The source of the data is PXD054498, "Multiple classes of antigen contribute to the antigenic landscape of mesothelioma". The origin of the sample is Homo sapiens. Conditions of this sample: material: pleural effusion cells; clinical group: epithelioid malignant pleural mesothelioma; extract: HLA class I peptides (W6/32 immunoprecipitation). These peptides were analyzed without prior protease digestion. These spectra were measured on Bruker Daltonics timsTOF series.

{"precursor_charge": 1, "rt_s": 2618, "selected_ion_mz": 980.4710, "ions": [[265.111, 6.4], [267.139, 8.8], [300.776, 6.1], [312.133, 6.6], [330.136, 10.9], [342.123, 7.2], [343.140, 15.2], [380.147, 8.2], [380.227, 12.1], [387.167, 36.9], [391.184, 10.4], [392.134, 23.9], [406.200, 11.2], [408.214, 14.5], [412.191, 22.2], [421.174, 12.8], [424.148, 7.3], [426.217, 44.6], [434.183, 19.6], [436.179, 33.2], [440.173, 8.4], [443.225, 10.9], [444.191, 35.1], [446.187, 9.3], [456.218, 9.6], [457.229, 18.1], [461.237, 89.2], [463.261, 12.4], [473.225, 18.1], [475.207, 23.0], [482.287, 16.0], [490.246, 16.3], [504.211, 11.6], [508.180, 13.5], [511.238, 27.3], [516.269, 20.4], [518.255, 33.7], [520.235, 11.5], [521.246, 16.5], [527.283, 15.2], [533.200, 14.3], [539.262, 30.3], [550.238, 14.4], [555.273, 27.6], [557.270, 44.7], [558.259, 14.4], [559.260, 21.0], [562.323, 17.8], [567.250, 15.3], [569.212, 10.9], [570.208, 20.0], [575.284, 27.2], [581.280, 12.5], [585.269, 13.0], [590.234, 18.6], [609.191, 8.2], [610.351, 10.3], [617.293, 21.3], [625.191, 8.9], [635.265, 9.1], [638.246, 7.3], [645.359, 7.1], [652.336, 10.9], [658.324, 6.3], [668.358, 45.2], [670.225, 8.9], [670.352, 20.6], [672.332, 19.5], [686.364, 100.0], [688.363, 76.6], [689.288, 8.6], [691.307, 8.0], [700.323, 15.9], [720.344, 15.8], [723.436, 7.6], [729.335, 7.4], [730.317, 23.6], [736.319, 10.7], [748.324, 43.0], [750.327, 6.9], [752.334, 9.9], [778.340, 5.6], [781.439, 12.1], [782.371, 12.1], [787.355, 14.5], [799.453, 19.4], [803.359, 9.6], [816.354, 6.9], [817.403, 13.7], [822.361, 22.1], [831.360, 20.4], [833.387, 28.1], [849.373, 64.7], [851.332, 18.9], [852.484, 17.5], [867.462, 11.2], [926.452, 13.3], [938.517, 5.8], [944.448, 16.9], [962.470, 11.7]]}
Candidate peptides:
- YELGGPMTL [0.99]
Monoisotopic mass: 979.4685 Da; Matched intensity: 31%; Bond coverage: 8 of 8; Source protein: HLA class II histocompatibility antigen, DP beta 1 chain (HLA-DPB1, P04440); Residues: 110-118; Protein's organism: Homo sapiens
Fragment matches:
y4	461.237
y5	518.255
y6	575.284
y7	688.363
y8	817.403
b3	406.200
b5	520.235
b6	617.293
b7	748.324
b8	849.373
y4-H2O	443.225
y6-H2O	557.270
y7-H2O	670.352
b7-H2O	730.317
b8-H2O	831.360
a2	265.111
parent-H2O	962.470
int(GGPM)	343.140
int(GPMT)	387.167